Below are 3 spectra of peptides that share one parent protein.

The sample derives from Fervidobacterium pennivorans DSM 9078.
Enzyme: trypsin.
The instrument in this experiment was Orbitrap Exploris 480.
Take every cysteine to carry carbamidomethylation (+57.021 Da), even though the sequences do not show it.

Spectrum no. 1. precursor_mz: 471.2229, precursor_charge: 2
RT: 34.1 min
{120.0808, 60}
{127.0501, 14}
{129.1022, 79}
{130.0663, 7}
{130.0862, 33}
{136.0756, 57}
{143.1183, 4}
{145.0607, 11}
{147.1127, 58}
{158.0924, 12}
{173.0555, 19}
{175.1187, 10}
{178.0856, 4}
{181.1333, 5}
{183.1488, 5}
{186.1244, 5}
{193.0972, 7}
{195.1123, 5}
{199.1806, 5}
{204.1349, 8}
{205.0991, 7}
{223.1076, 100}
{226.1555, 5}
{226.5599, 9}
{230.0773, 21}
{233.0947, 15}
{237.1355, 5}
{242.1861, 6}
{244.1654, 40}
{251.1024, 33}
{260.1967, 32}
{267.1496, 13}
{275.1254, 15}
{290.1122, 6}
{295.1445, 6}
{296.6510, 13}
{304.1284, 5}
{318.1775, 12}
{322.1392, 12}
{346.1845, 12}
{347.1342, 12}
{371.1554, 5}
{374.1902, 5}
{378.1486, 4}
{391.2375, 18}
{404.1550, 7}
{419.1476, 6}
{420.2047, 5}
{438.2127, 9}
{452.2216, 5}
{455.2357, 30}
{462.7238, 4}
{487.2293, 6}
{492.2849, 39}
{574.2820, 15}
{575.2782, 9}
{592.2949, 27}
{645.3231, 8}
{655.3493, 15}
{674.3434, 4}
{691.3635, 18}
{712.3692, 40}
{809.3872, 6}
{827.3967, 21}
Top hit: GGDGYTMLK
Chance of being right: 0.99
Peaks accounted for:
147.1127 → y1
260.1967 → y2
391.2375 → y3
492.2849 → y4
655.3493 → y5
712.3692 → y6
827.3967 → y7
230.0773 → b3
129.1022 → y1-H2O
130.0862 → y1-NH3
242.1861 → y2-H2O
809.3872 → y7-H2O
304.1284 → internal-GYT-H2O
322.1392 → internal-GYT
136.0756 → imm Y

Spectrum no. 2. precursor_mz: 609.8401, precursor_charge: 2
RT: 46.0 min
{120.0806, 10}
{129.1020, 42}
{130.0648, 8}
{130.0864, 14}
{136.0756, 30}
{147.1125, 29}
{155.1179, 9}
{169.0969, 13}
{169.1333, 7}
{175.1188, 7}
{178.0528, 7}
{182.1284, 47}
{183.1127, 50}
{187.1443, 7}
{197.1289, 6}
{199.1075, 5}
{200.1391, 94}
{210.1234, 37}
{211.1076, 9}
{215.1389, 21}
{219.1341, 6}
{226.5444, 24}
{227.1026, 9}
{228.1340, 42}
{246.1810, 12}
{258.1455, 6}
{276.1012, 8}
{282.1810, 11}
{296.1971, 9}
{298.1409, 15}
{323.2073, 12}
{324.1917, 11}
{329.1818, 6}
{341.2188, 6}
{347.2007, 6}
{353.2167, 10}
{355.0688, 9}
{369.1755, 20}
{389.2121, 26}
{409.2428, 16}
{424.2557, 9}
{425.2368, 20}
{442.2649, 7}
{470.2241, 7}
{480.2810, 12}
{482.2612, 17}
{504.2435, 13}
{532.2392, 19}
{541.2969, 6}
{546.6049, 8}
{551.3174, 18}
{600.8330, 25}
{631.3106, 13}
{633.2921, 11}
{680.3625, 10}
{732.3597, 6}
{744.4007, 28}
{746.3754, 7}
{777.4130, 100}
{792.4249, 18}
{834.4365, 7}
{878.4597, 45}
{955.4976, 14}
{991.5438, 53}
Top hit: QVITPEAAYVK
Chance of being right: 0.99
Peaks accounted for:
147.1125 → y1
246.1810 → y2
409.2428 → y3
480.2810 → y4
551.3174 → y5
680.3625 → y6
777.4130 → y7
389.2121 → y7++
878.4597 → y8
991.5438 → y9
228.1340 → b2
341.2188 → b3
442.2649 → b4
129.1020 → y1-H2O
130.0864 → y1-NH3
210.1234 → b2-H2O
211.1076 → b2-NH3
323.2073 → b3-H2O
324.1917 → b3-NH3
424.2557 → b4-H2O
425.2368 → b4-NH3
792.4249 → b8-H2O
200.1391 → a2
600.8330 → precursor-H2O++
187.1443 → internal-IT-CO
197.1289 → internal-IT-H2O
199.1075 → internal-TP
215.1389 → internal-IT
227.1026 → internal-PE
298.1409 → internal-PEA
369.1755 → internal-PEAA
532.2392 → internal-PEAAY
631.3106 → internal-PEAAYV
136.0756 → imm Y

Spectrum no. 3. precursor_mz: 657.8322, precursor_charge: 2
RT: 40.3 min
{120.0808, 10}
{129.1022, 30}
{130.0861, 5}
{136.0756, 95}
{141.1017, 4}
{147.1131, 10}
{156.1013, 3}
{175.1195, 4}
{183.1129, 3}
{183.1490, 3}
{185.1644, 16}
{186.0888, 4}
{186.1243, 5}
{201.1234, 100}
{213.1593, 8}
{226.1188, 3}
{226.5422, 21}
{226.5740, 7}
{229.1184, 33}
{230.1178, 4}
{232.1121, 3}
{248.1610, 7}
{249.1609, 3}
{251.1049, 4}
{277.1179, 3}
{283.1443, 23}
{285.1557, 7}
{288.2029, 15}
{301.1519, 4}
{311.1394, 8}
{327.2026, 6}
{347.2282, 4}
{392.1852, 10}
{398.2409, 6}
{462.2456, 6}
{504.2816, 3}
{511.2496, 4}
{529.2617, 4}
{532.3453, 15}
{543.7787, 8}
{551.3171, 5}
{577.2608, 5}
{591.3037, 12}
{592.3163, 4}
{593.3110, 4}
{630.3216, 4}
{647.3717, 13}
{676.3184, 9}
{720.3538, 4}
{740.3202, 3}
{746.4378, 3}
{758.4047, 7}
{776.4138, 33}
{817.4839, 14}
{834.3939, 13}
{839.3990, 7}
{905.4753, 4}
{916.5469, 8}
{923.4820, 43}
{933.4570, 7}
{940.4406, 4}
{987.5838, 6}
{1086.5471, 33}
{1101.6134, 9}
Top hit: DIYFEDGKVTK
Chance of being right: 0.99
Peaks accounted for:
147.1131 → y1
248.1610 → y2
347.2282 → y3
532.3453 → y5
647.3717 → y6
776.4138 → y7
923.4820 → y8
462.2456 → y8++
1086.5471 → y9
543.7787 → y9++
229.1184 → b2
392.1852 → b3
129.1022 → y1-H2O
130.0861 → y1-NH3
758.4047 → y7-H2O
905.4753 → y8-H2O
201.1234 → a2
186.1243 → internal-GK
277.1179 → internal-FE
283.1443 → internal-YF-CO
301.1519 → internal-DGK
311.1394 → internal-YF
120.0808 → imm F
136.0756 → imm Y

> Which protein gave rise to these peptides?
5'-nucleotidase/2',3'-cyclic phosphodiesterase-like hydrolase (Ferpe_0915, H9UBY3).

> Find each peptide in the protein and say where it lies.
DIYFEDGKVTK (260-270), QVITPEAAYVK (295-305), GGDGYTMLK (461-469).

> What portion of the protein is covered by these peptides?
31 out of 508 residues (6%).